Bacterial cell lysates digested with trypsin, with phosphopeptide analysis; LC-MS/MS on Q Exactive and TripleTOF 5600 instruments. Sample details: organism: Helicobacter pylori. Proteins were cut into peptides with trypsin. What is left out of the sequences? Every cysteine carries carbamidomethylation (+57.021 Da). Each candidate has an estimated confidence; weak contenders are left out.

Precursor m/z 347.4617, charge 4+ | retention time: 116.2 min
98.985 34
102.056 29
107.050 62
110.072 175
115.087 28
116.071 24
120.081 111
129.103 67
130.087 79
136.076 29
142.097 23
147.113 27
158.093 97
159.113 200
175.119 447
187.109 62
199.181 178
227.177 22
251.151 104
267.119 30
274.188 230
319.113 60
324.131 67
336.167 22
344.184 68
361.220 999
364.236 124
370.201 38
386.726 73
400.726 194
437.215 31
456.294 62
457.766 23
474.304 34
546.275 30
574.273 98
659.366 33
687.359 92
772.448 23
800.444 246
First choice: ILHLHGELLSVR
Confidence: confident
Elemental formula: C63H107N19O16 | Calculated mass: 1385.8143 Da | Precursor mass error: +2.4 ppm | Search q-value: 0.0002 | Source protein: NAD-dependent protein deacylase (cobB, O25849) | Residues: 100-111 | Measured neutral mass: 1385.818 Da
Fragment assignments:
- y1, 175.119
- y2, 274.188
- y3, 361.220
- y4, 474.304
- b2, 227.177
- b3, 364.236
- b7, 800.444
- b7²⁺, 400.726
- y1-NH3, 158.093
- y4-H2O, 456.294
- a2, 199.181
- a7, 772.448
- internal SV-CO, 159.113
- internal SV, 187.109
- internal LH, 251.151
- internal HGE, 324.131
- internal LHGE, 437.215
- Imm-E, 102.056
- Imm-H, 110.072